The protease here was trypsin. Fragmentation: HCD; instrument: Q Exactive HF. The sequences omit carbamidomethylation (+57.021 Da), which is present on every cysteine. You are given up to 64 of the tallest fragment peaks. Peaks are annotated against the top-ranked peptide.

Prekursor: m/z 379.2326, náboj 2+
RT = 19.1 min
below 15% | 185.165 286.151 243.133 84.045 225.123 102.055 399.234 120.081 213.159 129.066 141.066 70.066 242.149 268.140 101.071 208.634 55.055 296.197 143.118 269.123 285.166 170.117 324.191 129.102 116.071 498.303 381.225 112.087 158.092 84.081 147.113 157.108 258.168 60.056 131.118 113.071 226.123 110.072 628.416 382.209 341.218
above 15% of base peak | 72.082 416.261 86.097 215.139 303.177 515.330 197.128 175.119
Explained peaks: 175.119 -> y1, 303.177 -> y3, 416.261 -> y4, 208.634 -> y4(2+), 515.330 -> y5, 258.168 -> y5(2+), 628.416 -> y6, 243.133 -> b2, 157.108 -> y1-H2O, 158.092 -> y1-NH3, 285.166 -> y3-H2O, 286.151 -> y3-NH3, 399.234 -> y4-NH3, 498.303 -> y5-NH3, 225.123 -> b2-H2O, 324.191 -> b3-H2O, 102.055 -> a1, 215.139 -> a2, 101.071 -> internal-AG-CO, 129.066 -> internal-AG, 185.165 -> internal-LV-CO, 213.159 -> internal-LV, 242.149 -> internal-IAG, 341.218 -> internal-VIAG, 72.082 -> imm V, 84.045 -> imm E-H2O, 86.097 -> imm L/I, 112.087 -> imm R-NH3
Matches:
#1 ELVIAGR	45%
#2 ELVAIGR	30%
#3 something unlisted	25%
The order of two neighbouring residues is in doubt.
Observed mass: 756.451 Da